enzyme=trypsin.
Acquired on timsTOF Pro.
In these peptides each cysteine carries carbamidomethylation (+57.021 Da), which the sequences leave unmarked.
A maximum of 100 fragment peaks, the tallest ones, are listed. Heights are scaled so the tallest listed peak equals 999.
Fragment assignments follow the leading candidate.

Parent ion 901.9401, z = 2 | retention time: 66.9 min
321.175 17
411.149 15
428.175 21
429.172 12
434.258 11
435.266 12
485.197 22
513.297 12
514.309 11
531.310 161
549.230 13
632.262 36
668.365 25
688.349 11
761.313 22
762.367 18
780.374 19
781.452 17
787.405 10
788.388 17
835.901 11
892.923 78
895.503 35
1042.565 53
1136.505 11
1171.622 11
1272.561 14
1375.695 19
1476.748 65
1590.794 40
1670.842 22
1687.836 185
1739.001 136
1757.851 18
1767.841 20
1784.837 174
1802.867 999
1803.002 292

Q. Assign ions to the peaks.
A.
321.175  y3 +SSK
434.258  y4 +L
531.310  y5 +P
668.365  y6 +H
781.452  y7 +L
895.503  y8 +N
1042.565  y9 +F
1375.695  y12 +GFE
688.349  y12^2
1476.748  y13 +T
1590.794  y14 +N
1687.836  y15 +P
428.175  b4
485.197  b5 +G
632.262  b6 +F
761.313  b7 +E
1272.561  b11
513.297  y5-H2O
835.901  y15-NH3^2
411.149  b4-NH3
892.923  p-H2O^2
1802.867  p

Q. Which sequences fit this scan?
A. DPNTGFEFNLHPLSSK
Confidence: confident

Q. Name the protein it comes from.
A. Uncharacterized protein (GSONMT00069052001, A0A060WFP1, Oncorhynchus mykiss), residues 951 to 966 (not unique: other genes encoding it, 3).

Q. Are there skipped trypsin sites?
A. Zero.

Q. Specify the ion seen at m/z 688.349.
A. The identity of the m/z 688.349 peak is y12^2: the last 12 residues (GFEFNLHPLSSK), charge 2+.